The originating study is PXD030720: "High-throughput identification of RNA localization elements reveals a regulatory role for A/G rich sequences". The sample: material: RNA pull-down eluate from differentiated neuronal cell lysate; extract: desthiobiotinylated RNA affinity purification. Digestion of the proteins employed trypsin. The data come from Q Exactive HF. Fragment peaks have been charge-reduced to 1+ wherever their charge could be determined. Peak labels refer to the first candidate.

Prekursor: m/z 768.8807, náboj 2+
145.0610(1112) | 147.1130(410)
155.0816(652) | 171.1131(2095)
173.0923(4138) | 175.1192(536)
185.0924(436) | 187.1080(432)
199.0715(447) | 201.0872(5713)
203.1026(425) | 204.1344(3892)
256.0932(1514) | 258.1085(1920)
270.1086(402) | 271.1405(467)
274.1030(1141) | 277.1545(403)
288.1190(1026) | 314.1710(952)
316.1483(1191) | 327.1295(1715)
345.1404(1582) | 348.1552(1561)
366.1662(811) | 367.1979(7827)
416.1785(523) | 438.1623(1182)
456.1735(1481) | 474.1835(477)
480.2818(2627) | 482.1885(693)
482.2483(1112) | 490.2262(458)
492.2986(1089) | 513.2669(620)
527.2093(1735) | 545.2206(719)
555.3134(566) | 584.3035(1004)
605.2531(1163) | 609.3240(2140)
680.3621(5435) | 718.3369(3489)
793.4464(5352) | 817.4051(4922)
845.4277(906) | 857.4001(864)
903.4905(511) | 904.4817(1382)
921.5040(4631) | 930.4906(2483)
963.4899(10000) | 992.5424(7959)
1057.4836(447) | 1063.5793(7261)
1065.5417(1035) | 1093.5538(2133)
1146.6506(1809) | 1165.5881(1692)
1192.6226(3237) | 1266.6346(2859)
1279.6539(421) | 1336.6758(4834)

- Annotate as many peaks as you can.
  [(147.1130, "y1"), (204.1344, "y2"), (367.1979, "y3"), (480.2818, "y4"), (609.3240, "y5"), (680.3621, "y6"), (793.4464, "y7"), (921.5040, "y8"), (992.5424, "y9"), (1063.5793, "y10"), (1192.6226, "y11"), (1279.6539, "y12"), (1336.6758, "y13"), (201.0872, "b2"), (258.1085, "b3"), (345.1404, "b4"), (474.1835, "b5"), (545.2206, "b6"), (857.4001, "b9"), (1057.4836, "b11"), (187.1080, "y2-NH3"), (903.4905, "y8-H2O"), (904.4817, "y8-NH3"), (327.1295, "b4-H2O"), (456.1735, "b5-H2O"), (527.2093, "b6-H2O"), (173.0923, "a2"), (145.0610, "internal GS"), (256.0932, "internal EGS-H2O"), (270.1086, "internal SEA-H2O"), (271.1405, "internal AAQ"), (274.1030, "internal EGS"), (277.1545, "internal IY"), (288.1190, "internal SEA"), (314.1710, "internal LAE")]

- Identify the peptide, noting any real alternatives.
  AEGSEAAQLAEIYGK
How sure: 99%